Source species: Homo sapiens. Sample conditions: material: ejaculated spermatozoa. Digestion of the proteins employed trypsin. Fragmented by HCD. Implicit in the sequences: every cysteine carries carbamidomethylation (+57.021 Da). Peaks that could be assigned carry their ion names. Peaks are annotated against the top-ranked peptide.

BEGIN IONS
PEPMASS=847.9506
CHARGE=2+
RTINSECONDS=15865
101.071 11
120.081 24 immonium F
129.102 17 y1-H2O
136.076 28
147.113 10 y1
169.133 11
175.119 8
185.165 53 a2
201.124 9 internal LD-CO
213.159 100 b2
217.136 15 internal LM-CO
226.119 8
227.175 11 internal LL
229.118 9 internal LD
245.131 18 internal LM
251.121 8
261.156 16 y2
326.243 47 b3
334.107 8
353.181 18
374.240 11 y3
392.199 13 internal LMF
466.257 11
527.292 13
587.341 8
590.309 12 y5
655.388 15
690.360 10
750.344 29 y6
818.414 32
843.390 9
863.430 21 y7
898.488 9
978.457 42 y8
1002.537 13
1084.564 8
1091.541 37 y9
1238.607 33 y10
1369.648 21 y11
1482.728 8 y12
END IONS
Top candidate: VLLMFLDICSELNK
ID confidence: confident
PTMs: only the fixed ones | Protein match: Sperm acrosome-associated protein 9 (SPACA9, Q96E40) | Location: 65-78 | Taxon: Homo sapiens | Order taken from the database: V1-L2, S10-E11